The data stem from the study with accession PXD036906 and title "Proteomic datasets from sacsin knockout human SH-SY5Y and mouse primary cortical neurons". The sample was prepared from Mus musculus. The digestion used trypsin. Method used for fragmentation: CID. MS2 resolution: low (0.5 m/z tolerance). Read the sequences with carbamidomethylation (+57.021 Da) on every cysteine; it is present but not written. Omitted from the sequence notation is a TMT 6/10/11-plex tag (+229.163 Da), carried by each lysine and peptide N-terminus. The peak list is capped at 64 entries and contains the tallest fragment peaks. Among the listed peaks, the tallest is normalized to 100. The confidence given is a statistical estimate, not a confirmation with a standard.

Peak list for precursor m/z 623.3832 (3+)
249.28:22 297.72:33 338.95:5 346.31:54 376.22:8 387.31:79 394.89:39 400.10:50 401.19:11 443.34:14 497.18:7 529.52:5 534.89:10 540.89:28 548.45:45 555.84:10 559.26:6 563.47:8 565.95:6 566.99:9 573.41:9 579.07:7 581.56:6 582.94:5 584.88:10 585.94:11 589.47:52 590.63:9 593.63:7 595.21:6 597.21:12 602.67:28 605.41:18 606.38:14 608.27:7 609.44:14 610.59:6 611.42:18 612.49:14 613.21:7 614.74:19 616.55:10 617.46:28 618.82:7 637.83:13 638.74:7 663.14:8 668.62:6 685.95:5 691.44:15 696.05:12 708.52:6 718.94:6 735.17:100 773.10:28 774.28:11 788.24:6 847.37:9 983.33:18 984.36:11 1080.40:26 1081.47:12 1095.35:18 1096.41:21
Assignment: GLPPPPPPLPPPLPPR
ID confidence: 0.99
Mods: only the fixed ones
Matched intensity: 53%
Protein: Probable E3 ubiquitin-protein ligase DTX3 (Dtx3, Q80V91)
Species: Mus musculus
Residues the ladder does not order: G1-L2, P8-L9, P12-P15
Explained peaks: 297.72 is b(4)²⁺, 387.31 is y(7)²⁺, 400.10 is b(2), 401.19 is b(2) 13C, 497.18 is b(3), 540.89 is y(10)²⁺, 548.45 is b(9)²⁺, 579.07 is y(5), 589.47 is y(11)²⁺, 617.46 is precursor-H2O³⁺, 637.83 is y(12)²⁺, 735.17 is y(14)²⁺, 773.10 is y(7), 774.28 is y(7) 13C, 788.24 is b(6), 847.37 is b(15)²⁺, 983.33 is y(9), 984.36 is y(9) 13C, 1080.40 is y(10), 1081.47 is y(10) 13C, 1095.35 is b(9)